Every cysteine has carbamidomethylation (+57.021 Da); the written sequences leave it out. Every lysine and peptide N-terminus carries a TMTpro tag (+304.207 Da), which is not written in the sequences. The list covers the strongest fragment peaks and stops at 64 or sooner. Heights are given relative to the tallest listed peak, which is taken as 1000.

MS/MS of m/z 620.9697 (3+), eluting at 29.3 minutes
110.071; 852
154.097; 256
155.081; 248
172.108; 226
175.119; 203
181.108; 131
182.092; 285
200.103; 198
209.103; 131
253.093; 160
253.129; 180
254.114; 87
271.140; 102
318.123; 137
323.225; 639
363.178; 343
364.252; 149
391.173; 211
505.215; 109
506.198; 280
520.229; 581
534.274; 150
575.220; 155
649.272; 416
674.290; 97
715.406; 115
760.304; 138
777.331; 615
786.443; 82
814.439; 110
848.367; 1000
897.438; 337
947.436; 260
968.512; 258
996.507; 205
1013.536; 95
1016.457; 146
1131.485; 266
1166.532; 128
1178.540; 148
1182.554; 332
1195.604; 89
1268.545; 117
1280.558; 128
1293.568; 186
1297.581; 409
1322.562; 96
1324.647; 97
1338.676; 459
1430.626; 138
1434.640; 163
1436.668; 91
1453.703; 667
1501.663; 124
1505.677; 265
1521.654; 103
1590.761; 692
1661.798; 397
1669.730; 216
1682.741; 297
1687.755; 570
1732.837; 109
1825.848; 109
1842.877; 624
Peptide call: QAAHDSVAQEGQCR
Confidence: 0.90
Mods: only the fixed ones
Error: +0.2 ppm
Intensity explained: 34%
Bond coverage: 6 of 13
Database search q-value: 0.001
Protein: Ubiquitin carboxyl-terminal hydrolase isozyme L1 (Uchl1, Q00981)
Organism: Rattus norvegicus
Measured neutral mass: 1859.887 Da
Peaks accounted for: 110.071 H immonium, 175.119 y1, 318.123 y2-17, 520.229 y4, 534.274 b8-17(2+), 649.272 y5, 760.304 y6-17, 777.331 y6, 848.367 y7, 897.438 b6-17, 947.436 y8, 996.507 b7-17, 1013.536 b7, 1016.457 y9-18, 1131.485 y10-18, 1195.604 b9-17, 1268.545 y11-18, 1324.647 b10-17

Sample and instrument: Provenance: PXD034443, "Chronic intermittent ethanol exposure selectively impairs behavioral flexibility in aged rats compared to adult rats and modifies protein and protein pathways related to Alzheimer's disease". Taxon: Rattus norvegicus. The protein sample was treated with trypsin for digestion. The experiment used Q Exactive HF as its mass spectrometer.